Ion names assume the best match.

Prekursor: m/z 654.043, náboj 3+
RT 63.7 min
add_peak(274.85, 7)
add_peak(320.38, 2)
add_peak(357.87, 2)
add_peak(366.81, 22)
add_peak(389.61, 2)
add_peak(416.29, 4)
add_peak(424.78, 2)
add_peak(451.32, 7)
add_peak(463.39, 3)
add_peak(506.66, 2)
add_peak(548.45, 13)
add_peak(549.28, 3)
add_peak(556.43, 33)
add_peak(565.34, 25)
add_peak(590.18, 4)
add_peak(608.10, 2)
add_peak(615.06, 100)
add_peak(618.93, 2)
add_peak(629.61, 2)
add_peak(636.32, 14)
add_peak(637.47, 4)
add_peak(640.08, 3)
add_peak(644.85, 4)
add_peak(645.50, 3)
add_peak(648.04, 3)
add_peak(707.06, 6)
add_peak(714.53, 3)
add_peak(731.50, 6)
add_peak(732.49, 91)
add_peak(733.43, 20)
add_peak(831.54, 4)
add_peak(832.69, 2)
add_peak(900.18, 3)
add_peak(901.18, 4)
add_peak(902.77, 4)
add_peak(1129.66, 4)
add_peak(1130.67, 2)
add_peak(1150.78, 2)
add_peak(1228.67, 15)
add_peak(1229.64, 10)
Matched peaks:
451.32	y(1) +K[+304.2071]
548.45	y(2) +P
274.85	y(2)++
732.49	y(4) +PS
366.81	y(4)++
831.54	y(5) +V
416.29	y(5)++
1129.66	b(7)
1228.67	b(8) +V
615.06	b(8)++
707.06	b(10)++ +PS
714.53	y(4)-H2O
556.43	b(7)-H2O++
565.34	b(2) or b(7)++
549.28	y(2) M+1
733.43	y(4) M+1
832.69	y(5) M+1
1130.67	b(7) M+1
1229.64	b(8) M+1
Peptide: [+304.2071]-IM[+15.9949]NTYSVVPSPK[+304.2071] (good, 90%)
Chemical formula: C76[13C]14H148N16[15N]4O25S
Explained intensity: 83%
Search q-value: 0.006
Precursor neutral mass: 1959.107 Da

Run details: This one is from Drosophila melanogaster. Recorded for this sample: material: larval brain; extract: streptavidin pull-down of biotinylated proteins. Proteins were proteolysed with trypsin. Instrument: Orbitrap Fusion Lumos, CID. Fragment masses are of low resolution, good to about 0.5 m/z.